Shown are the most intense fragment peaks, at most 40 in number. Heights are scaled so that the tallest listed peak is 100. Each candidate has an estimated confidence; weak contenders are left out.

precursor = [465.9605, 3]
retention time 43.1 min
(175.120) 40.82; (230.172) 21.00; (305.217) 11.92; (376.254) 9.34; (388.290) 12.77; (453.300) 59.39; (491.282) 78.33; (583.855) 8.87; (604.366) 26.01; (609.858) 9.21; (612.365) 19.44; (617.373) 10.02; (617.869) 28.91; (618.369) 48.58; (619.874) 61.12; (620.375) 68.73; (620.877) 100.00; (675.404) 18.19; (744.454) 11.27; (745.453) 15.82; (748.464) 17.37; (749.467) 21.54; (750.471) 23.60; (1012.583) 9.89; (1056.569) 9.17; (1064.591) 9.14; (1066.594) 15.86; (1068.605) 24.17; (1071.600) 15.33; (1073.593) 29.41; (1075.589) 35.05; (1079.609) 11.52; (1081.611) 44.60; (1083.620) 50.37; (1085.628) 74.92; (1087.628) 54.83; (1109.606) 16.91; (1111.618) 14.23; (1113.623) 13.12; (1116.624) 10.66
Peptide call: [+304.2071]-ADLANK[+304.2071]R
Posterior probability: 98%
Modifications: a TMTpro tag on the N-terminus and a TMTpro tag on K6 | Elemental formula: C48[13C]14H108N14[15N]4O17 | Calculated monoisotopic mass: 1394.8491 Da | Mass error: +7.6 ppm | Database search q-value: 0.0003 | Measured neutral mass: 1394.860 Da | Stretches of unproven order: N5-K6
Labelled peaks:
  175.120 y1+
  305.217 cleaved tag
  376.254 b1+
  453.300 y5++
  491.282 b2+
  604.366 b3+
  675.404 b4+

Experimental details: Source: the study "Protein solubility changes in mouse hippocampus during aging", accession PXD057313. The sample was obtained from Mus musculus. The sample: run type: fraction series; material: hippocampus; fraction: 1. The digesting enzyme was trypsin. Data were collected with HCD fragmentation on Orbitrap Exploris 480.